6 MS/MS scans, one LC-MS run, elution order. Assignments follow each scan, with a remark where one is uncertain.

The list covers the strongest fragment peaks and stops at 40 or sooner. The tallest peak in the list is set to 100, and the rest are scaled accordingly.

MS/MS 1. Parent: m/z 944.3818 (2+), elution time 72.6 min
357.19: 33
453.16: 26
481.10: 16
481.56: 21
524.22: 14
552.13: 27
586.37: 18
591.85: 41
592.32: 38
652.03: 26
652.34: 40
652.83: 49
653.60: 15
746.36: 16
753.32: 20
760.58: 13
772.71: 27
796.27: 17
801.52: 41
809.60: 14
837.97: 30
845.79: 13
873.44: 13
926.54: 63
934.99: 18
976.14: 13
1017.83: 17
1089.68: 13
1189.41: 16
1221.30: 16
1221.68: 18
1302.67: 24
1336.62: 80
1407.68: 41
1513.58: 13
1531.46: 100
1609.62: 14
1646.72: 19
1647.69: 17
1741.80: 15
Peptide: C[Pyro-carbamidomethyl]TVHADC[Carbamidomethyl]DSC[Carbamidomethyl]INDPLK
Posterior probability: 70%
Other possibilities: none
Fragment matches: 357.19 y3 +PLK | 586.37 y5 +ND | 1221.68 y10 | 1336.62 y11 +D | 1407.68 y12 +A | 481.10 b4 | 552.13 b5 +A | 1189.41 b10 | 1302.67 b11 +I | 652.03 b11++ | 1531.46 b13 +ND | 1741.80 b15 +PL | 1513.58 b13-H2O | 453.16 a4 | 524.22 a5

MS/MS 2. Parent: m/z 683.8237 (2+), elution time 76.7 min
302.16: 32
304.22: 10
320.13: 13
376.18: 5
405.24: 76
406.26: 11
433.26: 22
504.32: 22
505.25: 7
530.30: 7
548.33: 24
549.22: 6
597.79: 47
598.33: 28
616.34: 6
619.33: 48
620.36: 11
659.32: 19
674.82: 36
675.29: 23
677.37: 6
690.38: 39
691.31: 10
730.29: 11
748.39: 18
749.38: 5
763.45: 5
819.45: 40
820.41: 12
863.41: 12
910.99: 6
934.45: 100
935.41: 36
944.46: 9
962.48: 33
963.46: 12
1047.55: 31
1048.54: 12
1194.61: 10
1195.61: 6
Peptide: ATFLDEADVTER
Posterior probability: 99%
Other possibilities: none
Precursor error: -6.1 ppm
Fragment matches: 304.22 y2 +ER | 405.24 y3 +T | 504.32 y4 +V | 619.33 y5 +D | 690.38 y6 +A | 819.45 y7 +E | 934.45 y8 +D | 1047.55 y9 +L | 1194.61 y10 +F | 597.79 y10++ | 320.13 b3 +ATF | 433.26 b4 +L | 548.33 b5 +D | 677.37 b6 +E | 748.39 b7 +A | 863.41 b8 +D | 962.48 b9 +V | 302.16 b3-H2O | 530.30 b5-H2O | 659.32 b6-H2O | 730.29 b7-H2O | 944.46 b9-H2O | 674.82 precursor-H2O++ | 406.26 y3 13C | 505.25 y4 13C | 549.22 b5 13C | 620.36 y5 13C | 691.31 y6 13C | 749.38 b7 13C | 820.41 y7 13C | 935.41 y8 13C | 963.46 b9 13C | 1048.54 y9 13C | 1195.61 y10 13C

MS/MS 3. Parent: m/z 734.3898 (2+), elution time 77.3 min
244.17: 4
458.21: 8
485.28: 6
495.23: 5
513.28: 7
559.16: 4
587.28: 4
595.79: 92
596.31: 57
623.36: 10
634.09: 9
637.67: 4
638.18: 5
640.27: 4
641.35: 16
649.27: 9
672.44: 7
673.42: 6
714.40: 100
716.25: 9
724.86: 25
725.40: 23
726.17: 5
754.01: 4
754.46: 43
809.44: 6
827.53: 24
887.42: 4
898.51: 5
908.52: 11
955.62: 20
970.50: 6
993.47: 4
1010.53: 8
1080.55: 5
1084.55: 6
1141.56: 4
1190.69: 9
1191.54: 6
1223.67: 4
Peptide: GIVGGEGAIPDEVVR
Posterior probability: 99%
Other possibilities: none
Precursor error: -5.4 ppm
Fragment matches: 714.40 y6 | 827.53 y7 +I | 898.51 y8 +A | 955.62 y9 +G | 1084.55 y10 +E | 1141.56 y11 +G | 649.27 y13++ +VG | 513.28 b6 | 641.35 b8 +GA | 754.46 b9 +I | 809.44 y7-H2O | 495.23 b6-H2O | 623.36 b8-H2O | 725.40 precursor-H2O++

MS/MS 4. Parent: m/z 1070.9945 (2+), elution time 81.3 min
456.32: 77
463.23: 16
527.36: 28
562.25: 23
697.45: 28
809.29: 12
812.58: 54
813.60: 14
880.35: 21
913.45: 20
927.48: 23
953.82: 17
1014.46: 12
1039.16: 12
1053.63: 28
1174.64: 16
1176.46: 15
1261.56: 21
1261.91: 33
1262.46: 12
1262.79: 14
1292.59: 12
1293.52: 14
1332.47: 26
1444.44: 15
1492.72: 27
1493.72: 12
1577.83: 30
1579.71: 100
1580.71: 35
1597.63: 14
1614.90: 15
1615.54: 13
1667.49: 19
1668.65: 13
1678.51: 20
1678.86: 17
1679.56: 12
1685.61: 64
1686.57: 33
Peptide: TM[Oxidation]DVVSC[Carbamidomethyl]ASC[Carbamidomethyl]TTN[Deamidated]GLAPLVK
Posterior probability: 99%
Other possibilities: none
Precursor error: -4.9 ppm
Fragment matches: 456.32 y4 | 527.36 y5 +A | 697.45 y7 +GL | 812.58 y8 +N[Deamidated] | 913.45 y9 +T | 1014.46 y10 +T | 1174.64 y11 +C[Carbamidomethyl] | 1261.56 y12 +S | 1492.72 y14 +C[Carbamidomethyl]A | 1579.71 y15 +S | 1678.86 y16 +V | 463.23 b4 | 562.25 b5 +V | 809.29 b7 +SC[Carbamidomethyl] | 880.35 b8 +A | 1444.44 b13 | 1685.61 b16 +GLA | 1597.63 b15-NH3 | 813.60 y8 13C | 1493.72 y14 13C | 1580.71 y15 13C | 1686.57 b16 13C

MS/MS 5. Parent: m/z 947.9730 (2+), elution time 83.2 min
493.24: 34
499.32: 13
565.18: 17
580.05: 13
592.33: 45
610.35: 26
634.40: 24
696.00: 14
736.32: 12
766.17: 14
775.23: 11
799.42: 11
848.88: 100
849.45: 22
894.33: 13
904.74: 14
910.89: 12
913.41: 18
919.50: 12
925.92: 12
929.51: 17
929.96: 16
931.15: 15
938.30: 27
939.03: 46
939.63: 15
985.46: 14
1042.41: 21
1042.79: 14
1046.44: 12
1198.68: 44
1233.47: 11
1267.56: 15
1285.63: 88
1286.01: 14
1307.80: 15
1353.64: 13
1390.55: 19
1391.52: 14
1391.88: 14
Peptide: [Formyl]-GLPNTVSGVEAAHSLSAEK
Posterior probability: 30%
Other possibilities: none
Fragment matches: 634.40 y6 | 913.41 y9 +AAH | 1042.41 y10 +E | 1198.68 y12 +GV | 1285.63 y13 +S | 848.88 y17++ | 610.35 b6 | 493.24 b5-H2O | 592.33 b6-H2O | 736.32 b8-H2O | 939.03 precursor-H2O++

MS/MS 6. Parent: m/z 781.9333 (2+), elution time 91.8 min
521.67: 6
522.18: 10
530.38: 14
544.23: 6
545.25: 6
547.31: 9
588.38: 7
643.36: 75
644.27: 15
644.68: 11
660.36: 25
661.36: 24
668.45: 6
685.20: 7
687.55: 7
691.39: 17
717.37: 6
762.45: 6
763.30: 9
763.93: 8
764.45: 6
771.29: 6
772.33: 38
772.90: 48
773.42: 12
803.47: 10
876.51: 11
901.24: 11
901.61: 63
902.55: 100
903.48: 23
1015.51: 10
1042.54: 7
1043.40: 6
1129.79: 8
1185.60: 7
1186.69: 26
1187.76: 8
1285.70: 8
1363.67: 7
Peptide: LYVGN[Deamidated]LPIGSGLTEK via the M+1 peak
Posterior probability: 55%
Other possibilities: LYVGNLPIGSGLTEK via the M+2 peak (confidence 30%)
Fragment matches under the best match: 547.31 y5 | 691.39 y7 +GS | 901.61 y9 +PI | 1186.69 y12 +GN[Deamidated]L | 1285.70 y13 +V | 661.36 b6 | 1015.51 b10 | 1185.60 b12 +GL | 530.38 y5-NH3 or b5-H2O | 643.36 b6-H2O or y13++ | 772.90 precursor-H2O++ | 1187.76 y12 13C

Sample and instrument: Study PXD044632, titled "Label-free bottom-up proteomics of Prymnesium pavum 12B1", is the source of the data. Sample organism: Prymnesium parvum. Sample details: strain: 12B1; material: lyophilized cell pellet; extract: tryptic peptides (urea/SDS lysate). Digestion enzyme: trypsin. MS2 spectra: CID, acquired on Orbitrap Fusion. The fragment scans are low resolution (about ±0.5 m/z).